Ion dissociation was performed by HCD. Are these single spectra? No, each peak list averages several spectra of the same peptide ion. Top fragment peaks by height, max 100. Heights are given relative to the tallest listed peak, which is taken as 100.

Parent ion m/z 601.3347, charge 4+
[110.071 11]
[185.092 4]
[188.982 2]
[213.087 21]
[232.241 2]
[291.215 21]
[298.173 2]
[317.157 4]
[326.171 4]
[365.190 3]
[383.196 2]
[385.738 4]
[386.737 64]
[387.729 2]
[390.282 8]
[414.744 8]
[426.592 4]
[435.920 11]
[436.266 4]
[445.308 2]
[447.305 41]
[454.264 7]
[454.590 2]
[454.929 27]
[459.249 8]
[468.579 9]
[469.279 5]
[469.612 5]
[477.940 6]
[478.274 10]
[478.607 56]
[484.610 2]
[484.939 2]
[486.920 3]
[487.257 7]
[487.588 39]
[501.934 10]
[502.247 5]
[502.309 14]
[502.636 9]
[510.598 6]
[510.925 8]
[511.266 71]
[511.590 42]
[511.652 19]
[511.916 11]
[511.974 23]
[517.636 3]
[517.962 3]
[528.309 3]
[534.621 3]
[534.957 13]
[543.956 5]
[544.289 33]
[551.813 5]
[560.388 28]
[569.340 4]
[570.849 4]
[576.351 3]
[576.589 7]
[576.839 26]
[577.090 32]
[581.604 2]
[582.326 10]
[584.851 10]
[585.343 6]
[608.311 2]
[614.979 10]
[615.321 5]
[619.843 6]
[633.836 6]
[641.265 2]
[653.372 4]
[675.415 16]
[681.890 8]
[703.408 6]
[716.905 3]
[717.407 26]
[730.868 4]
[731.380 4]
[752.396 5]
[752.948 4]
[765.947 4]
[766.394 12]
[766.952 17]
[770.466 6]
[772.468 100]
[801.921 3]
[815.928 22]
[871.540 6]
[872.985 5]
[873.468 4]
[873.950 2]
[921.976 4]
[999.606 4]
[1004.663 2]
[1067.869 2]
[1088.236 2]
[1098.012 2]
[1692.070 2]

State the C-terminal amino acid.
K, that is, lysine.

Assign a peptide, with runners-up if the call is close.
(+144.10)-GDLK(+144.10)GS(+79.97)GLGLHGAVPDIGVK(+144.10) - high

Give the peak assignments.
* 291.215 = y1
* 390.282 = y2
* 447.305 = y3
* 560.388 = y4
* 675.415 = y5
* 772.468 = y6
* 386.737 = y6(2+)
* 871.540 = y7
* 436.266 = y7(2+)
* 999.606 = y9
* 317.157 = b2
* 633.836 = b10(2+)
* 468.579 = b11(3+)
* 730.868 = b12(2+)
* 487.588 = b12(3+)
* 766.394 = b13(2+)
* 511.266 = b13(3+)
* 815.928 = b14(2+)
* 544.289 = b14(3+)
* 921.976 = b16(2+)
* 614.979 = b16(3+)
* 414.744 = b6-H3PO4(2+)
* 528.309 = b9-H3PO4(2+)
* 584.851 = b10-H3PO4(2+)
* 653.372 = b11-H3PO4(2+)
* 681.890 = b12-H3PO4(2+)
* 717.407 = b13-H3PO4(2+)
* 766.952 = b14-H3PO4(2+)
* 872.985 = b16-H3PO4(2+)
* 576.839 = precursor-H3PO4(4+)
* 185.092 = int PD-CO
* 213.087 = int PD
* 326.171 = int PDI
* 365.190 = int GLHG
* 383.196 = int AVPD
* 110.071 = imm(H)
* 577.090 = precursor-H3PO4(4+)+i
* 585.343 = b10-H3PO4(2+)+i
* 615.321 = b16(3+)+i
* 731.380 = b12(2+)+i

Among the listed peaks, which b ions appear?
b2, b10, b11, b12, b13, b14 and b16.

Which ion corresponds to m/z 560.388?
At m/z 560.388 the ion is y4, which denotes the last 4 residues (IGVK), charge 1+.